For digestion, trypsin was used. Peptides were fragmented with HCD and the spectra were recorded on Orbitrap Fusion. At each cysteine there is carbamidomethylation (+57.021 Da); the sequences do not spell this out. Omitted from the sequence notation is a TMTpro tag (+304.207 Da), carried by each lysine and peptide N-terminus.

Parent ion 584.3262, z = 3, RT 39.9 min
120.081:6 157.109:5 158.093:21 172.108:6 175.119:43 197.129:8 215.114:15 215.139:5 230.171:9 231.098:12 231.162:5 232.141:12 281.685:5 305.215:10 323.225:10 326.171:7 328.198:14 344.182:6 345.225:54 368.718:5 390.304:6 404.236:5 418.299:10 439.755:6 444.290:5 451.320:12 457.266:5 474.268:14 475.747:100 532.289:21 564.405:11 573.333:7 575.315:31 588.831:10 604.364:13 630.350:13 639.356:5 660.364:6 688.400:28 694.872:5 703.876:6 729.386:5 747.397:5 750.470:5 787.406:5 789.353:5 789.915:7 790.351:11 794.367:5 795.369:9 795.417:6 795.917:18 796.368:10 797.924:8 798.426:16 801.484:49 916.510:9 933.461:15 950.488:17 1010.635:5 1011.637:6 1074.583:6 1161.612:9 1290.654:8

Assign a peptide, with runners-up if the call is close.
RESSADILTEIGR (secure, 99%)

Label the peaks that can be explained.
157.109 (y1-18); 158.093 (y1-17); 175.119 (y1); 197.129 (internal LT-18); 215.114 (y2-17); 215.139 (internal LT); 231.098 (internal TE); 231.162 (b1(2+)); 232.141 (y2); 305.215 (whole tag); 326.171 (internal LTE-18); 328.198 (y3-17); 344.182 (internal LTE); 345.225 (y3); 457.266 (internal ILTE); 474.268 (y4); 475.747 (b6(2+)); 532.289 (b7(2+)); 573.333 (b2-17); 575.315 (y5); 588.831 (b8(2+)); 630.350 (b9-18(2+)); 639.356 (b9(2+)); 660.364 (b3-17); 688.400 (y6); 694.872 (b10-18(2+)); 703.876 (b10(2+)); 747.397 (b4-17); 801.484 (y7); 916.510 (y8); 933.461 (b6-17); 950.488 (b6); 1074.583 (y10); 1161.612 (y11); 1290.654 (y12)

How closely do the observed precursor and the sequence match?
The theoretical m/z is 584.3255, which gives an error of +1.3 ppm.

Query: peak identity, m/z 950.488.
At m/z 950.488 the ion is b6, which denotes the first 6 residues (RESSAD), charge 1+.

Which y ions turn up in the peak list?
y1, y2, y3, y4, y5, y6, y7, y8, y10, y11 and y12.